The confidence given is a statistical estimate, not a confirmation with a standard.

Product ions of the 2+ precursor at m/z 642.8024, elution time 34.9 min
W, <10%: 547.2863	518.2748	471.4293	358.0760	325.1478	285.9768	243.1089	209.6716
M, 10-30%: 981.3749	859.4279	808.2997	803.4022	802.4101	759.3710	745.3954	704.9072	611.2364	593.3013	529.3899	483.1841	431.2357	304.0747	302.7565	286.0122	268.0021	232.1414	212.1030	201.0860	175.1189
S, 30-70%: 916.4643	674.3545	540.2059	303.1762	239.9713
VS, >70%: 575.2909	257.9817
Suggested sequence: (-17.03)-QGAEGGGAVGSGAAGR
ID confidence: 99%
Mods: cyclisation to pyroglutamate on the N-terminus; Molecular formula: C50H81N19O21; Calculated monoisotopic mass: 1283.5854 Da; Cleavages seen: 11 of 15; Source protein: TUG ubiquitin-like domain-containing protein (CHLRE_10g443650v5, A0A2K3DAN0); Organism: Chlamydomonas reinhardtii
Annotation: [(175.12, "y1"), (201.09, "int. AE"), (212.10, "a3"), (232.14, "y2"), (243.11, "int. GGGA"), (303.18, "y3"), (431.24, "y5"), (483.18, "b6"), (518.27, "y6"), (540.21, "b7"), (575.29, "y7"), (611.24, "b8"), (674.35, "y8"), (745.40, "y9"), (802.41, "y10"), (859.43, "y11"), (916.46, "y12")]

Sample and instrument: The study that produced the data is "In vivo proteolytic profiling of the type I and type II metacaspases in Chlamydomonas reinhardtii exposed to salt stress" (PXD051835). Sample source (organism): Chlamydomonas reinhardtii. Sample details: material: cells; extract: N-terminal peptides enriched by strong cation exchange; mix: wild type (light label) and metacaspase mutant (heavy label). Protease for the digest: trypsin. Instrument and fragmentation method: Q Exactive HF, HCD.